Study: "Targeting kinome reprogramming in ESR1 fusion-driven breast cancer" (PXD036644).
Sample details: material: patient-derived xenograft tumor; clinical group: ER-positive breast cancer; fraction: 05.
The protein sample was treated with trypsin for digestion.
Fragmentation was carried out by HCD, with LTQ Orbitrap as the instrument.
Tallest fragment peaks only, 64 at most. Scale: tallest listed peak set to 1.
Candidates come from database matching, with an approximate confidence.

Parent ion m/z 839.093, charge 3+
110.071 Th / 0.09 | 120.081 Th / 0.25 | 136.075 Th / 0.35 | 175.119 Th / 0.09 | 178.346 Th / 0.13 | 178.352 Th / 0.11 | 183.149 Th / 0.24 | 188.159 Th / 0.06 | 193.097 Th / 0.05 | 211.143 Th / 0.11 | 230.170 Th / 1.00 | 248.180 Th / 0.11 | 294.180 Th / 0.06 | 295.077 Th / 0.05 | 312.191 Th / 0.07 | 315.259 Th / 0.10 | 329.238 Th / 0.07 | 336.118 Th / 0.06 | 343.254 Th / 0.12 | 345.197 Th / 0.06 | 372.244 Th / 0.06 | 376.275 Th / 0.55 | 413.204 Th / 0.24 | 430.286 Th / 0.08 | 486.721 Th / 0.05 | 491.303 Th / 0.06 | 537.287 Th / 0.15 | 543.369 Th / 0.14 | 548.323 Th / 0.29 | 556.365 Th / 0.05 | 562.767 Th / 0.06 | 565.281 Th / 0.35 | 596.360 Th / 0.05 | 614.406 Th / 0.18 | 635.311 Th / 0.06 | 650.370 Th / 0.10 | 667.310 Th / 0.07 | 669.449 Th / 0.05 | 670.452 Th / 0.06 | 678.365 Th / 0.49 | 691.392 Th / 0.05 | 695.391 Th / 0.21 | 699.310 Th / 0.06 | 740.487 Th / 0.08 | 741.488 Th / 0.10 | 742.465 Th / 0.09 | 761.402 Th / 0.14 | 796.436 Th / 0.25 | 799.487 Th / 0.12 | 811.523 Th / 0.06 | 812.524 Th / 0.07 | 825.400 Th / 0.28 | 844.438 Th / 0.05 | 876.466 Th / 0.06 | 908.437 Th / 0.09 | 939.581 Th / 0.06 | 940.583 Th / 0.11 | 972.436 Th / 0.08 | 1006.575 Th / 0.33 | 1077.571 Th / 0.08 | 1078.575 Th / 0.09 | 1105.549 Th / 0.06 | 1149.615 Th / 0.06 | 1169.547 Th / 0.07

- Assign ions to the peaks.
  120.081 F immonium, 136.075 Y immonium, 183.149 int LP-CO, 211.143 int LP, 230.170 intact tag, 294.180 int PIT-H2O, 295.077 int M[Oxidation]M[Oxidation], 312.191 int PIT, 345.197 b1, 376.275 y1, 491.303 y2, 537.287 a3, 548.323 y3, 565.281 b3, 650.370 a4, 678.365 b4, 695.391 y4, 761.402 b5-CH4SO, 796.436 y5, 825.400 b5, 908.437 b6-CH4SO, 972.436 b6, 1006.575 y7, 1169.547 b8-CH4SO

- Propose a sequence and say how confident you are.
  [TMT6plex]-DGYIM[Oxidation]M[Oxidation]FNYLPITFGDK[TMT6plex], probability 0.99